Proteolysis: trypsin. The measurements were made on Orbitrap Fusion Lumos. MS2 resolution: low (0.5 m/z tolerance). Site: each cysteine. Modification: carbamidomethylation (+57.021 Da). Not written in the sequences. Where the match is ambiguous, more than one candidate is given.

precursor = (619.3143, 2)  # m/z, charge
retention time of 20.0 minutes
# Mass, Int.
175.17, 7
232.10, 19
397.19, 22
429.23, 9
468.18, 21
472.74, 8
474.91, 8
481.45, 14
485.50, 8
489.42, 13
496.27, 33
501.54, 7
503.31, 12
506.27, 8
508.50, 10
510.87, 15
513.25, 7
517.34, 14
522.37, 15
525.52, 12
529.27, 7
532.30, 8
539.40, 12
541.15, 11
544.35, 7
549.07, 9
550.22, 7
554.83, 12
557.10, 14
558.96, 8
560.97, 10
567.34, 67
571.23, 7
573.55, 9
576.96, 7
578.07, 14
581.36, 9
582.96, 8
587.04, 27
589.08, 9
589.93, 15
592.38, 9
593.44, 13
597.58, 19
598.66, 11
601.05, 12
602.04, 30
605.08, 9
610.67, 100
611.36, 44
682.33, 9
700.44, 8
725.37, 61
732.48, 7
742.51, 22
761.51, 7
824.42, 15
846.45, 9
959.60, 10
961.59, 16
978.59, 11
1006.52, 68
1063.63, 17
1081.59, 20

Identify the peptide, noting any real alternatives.
#1 GMAHVPRQEGR 99%

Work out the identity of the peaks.
ion	m/z
y1	175.17
y2 or a3	232.10
b4	397.19
y4	489.42
b5	496.27
y9^2+	525.52
b10^2+	532.30
b6	593.44
prec-18^2+	610.67
y6-17	725.37
b7-17	732.48
y6	742.51
y7-17	824.42
y8-17	961.59
y8	978.59
b9	1006.52
b10	1063.63